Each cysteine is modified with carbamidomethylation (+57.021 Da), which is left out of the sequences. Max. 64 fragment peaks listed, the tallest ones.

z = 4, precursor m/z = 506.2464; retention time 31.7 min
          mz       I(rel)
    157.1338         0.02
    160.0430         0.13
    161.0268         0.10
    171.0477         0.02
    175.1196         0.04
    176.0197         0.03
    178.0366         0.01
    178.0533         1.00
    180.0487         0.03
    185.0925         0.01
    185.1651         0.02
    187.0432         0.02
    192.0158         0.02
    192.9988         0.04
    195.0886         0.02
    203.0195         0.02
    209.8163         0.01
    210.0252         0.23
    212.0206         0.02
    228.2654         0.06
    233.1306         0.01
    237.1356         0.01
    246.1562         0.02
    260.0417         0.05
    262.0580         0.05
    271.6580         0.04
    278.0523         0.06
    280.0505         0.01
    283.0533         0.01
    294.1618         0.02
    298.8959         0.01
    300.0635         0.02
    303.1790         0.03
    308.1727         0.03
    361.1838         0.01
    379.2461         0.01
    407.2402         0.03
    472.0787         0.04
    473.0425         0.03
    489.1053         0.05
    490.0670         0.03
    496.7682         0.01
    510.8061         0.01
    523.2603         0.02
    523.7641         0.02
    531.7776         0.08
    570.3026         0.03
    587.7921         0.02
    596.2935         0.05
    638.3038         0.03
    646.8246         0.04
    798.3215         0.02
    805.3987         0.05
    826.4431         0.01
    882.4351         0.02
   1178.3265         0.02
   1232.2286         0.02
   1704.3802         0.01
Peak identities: 175.1196 y1, 246.1562 y2, 303.1790 y3, 308.1727 b3, 379.2461 a4, 407.2402 b4, 523.2603 y9-NH3++, 523.7641 y9-NH3++ 13C, 531.7776 y9++, 570.3026 b5, 587.7921 y10-NH3++, 596.2935 y10++, 638.3038 y11-NH3++, 646.8246 y11++, 805.3987 y7
Assignment: LGHVYCTETRPYNQGAR, probability 99%
Formula: C86H132N28O27S
Precursor error: +1.4 ppm
Cleavages seen: 10 of 16
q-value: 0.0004
Neutral mass: 2020.956 Da
Residues whose order the peaks leave open: L1-H3, T9-R10, P11-Q14

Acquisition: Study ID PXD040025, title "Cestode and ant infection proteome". Source species: Temnothorax nylanderi. The digesting enzyme was trypsin. The mass spectrometer used was Q Exactive HF, with HCD as the fragmentation method.